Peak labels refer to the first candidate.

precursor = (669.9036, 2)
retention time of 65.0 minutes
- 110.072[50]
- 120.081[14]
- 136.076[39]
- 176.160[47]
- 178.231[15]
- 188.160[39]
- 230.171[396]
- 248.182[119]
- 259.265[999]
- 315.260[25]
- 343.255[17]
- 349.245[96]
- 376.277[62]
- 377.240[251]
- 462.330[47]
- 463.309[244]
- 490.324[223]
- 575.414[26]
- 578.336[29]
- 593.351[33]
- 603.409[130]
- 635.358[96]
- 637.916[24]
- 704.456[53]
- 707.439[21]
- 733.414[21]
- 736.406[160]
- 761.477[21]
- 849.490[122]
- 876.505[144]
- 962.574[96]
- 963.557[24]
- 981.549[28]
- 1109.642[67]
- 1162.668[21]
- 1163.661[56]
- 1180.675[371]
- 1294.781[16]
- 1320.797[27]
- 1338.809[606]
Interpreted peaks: 376.277: y1, 463.309: y2, 578.336: y3, 635.358: y4, 736.406: y5, 849.490: y6, 962.574: y7, 377.240: b1, 490.324: b2, 603.409: b3, 704.456: b4, 761.477: b5, 876.505: b6, 349.245: a1, 462.330: a2, 575.414: a3, 1338.809: prec, 120.081: Imm-F, 230.171: cleaved tag
Ranked matches:
- (+229.16)-FLLTGDSK(+229.16), 0.99
Chemical formula: C56[13C]8H105N11[15N]2O17
Monoisotopic mass: 1337.7960 Da
Precursor error: -2.5 ppm
Backbone bonds with an ion: 7 of 7
From protein: Probable phosphate butyryltransferase (yqiS, P54530)
Position in protein: 43-50
Organism: Bacillus subtilis
Precursor neutral mass: 1337.793 Da

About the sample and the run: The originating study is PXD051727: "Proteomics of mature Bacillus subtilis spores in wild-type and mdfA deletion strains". The analysed material came from Bacillus subtilis PY79. The study asks how metabolic differentiation during sporulation, which depends on the mdfA (yjbA) gene, affects the proteome of mature Bacillus subtilis spores. Wild-type and mdfA deletion spores were labelled with two TMT10plex tags (129C and 130N), combined, and split into eight high-pH reversed-phase fractions. Experimental condition: strain: PY79; material: mature spores; extract: high pH reversed-phase peptide fraction; fraction: 7. Protease used: trypsin. Run on Orbitrap Fusion.